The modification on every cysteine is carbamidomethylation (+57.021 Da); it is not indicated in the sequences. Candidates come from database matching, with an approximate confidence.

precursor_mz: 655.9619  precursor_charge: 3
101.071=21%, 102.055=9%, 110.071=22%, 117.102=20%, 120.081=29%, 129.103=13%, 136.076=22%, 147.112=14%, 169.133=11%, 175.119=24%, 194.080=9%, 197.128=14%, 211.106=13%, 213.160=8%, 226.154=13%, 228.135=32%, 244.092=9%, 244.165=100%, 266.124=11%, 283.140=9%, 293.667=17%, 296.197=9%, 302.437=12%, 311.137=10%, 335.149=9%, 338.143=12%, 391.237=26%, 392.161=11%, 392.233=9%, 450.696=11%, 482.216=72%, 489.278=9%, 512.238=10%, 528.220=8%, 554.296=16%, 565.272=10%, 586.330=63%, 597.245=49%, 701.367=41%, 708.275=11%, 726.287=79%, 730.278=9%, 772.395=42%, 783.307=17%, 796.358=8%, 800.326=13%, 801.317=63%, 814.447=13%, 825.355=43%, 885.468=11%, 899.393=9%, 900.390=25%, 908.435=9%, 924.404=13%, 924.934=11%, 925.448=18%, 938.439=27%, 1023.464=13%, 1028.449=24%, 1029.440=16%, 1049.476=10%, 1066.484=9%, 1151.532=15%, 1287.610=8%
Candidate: HQDFN(+0.98)SAVQLVEN(+0.98)FCR (0.95)
Modified residues: deamidation on N5 and deamidation on N13; Calculated monoisotopic mass: 1964.8687 Da; Intensity explained: 47%; Bond coverage: 12 of 15; Protein: Prothrombin (F2, P00734); Residues: 248-263; Protein's organism: Homo sapiens; Neutral mass: 1964.864 Da; Residues the ladder does not order: H1-Q2, D3-F4, N5-S6
Peak identities:
ion	m/z
Imm-Q	101.071
Imm-E	102.055
Imm-H	110.071
Imm-F	120.081
y1	175.119
int(LV)	213.160
int(VQ)	228.135
int(QD)	244.092
b2	266.124
y2	335.149
b8^2	450.696
y3	482.216
b4	528.220
y4	597.245
y5-H2O	708.275
y5	726.287
b6	730.278
b7-H2O	783.307
b7	801.317
y6	825.355
b8	900.390
y7	938.439
b9	1028.449
y8-NH3	1049.476

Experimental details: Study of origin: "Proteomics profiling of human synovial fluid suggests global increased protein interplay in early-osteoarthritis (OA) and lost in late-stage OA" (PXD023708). Organism: Homo sapiens. The sample: material: synovial fluid; clinical group: knee osteoarthritis. Proteins were cut into peptides with trypsin. Mass spectrometer: Q Exactive HF-X. Fragmentation method: HCD.